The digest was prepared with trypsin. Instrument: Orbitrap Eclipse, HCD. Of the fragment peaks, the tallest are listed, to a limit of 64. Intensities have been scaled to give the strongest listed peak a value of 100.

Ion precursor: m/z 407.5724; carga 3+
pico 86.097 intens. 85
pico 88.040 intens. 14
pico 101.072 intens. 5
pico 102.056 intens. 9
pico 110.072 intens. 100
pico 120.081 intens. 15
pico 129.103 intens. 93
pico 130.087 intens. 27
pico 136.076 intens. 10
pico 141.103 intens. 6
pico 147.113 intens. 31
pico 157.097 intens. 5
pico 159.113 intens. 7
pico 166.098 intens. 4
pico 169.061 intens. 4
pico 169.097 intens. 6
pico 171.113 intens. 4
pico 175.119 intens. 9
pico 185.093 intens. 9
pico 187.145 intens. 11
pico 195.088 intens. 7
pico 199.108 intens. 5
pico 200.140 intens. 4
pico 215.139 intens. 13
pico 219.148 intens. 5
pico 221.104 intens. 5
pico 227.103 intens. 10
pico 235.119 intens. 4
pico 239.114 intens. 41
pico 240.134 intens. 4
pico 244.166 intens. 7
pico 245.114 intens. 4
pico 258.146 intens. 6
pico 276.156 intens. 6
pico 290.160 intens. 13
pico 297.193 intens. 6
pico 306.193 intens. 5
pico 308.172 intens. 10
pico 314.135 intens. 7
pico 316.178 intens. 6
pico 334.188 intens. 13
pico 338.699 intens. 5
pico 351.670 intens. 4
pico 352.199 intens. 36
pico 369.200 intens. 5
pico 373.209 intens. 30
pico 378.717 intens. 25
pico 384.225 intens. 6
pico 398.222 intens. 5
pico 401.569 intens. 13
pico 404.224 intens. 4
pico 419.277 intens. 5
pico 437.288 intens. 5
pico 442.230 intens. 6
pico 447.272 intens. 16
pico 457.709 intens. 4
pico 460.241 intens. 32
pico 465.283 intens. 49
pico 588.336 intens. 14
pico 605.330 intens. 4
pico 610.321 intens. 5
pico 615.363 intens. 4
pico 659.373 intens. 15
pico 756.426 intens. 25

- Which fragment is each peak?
  147.113,y1 +K
276.156,y2 +E
373.209,y3 +P
460.241,y4 +S
588.336,y5 +K
659.373,y6 +A
756.426,y7 +P
378.717,y7^2
239.114,b2 +HT
352.199,b3 +I
465.283,b4 +I
129.103,y1-18
130.087,y1-17
258.146,y2-18
442.230,y4-18
221.104,b2-18
334.188,b3-18
447.272,b4-18
615.363,b6-18
437.288,a4
401.569,prec-18^3
141.103,PA-28 internal
157.097,SP-28 internal
169.097,PA internal
185.093,SP internal
187.145,TI-28 internal
199.108,PE-28 internal
200.140,AK internal
215.139,TI internal
227.103,PE internal
297.193,PAK internal
314.135,SPE internal
384.225,PAKS internal
610.321,PAKSPE internal
86.097,Imm-L/I
102.056,Imm-E
110.072,Imm-H

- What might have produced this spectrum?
  1. HTIIPAKSPEK (confident, 99%)

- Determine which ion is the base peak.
  The identity of the m/z 110.072 peak is Imm-H: the immonium ion of histidine.

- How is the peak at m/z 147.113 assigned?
  Ion y1 is the peak at m/z 147.113: the last residue (K), charge 1+.

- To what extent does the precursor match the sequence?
  By calculation the m/z is 407.5714, which means an error of +2.4 ppm.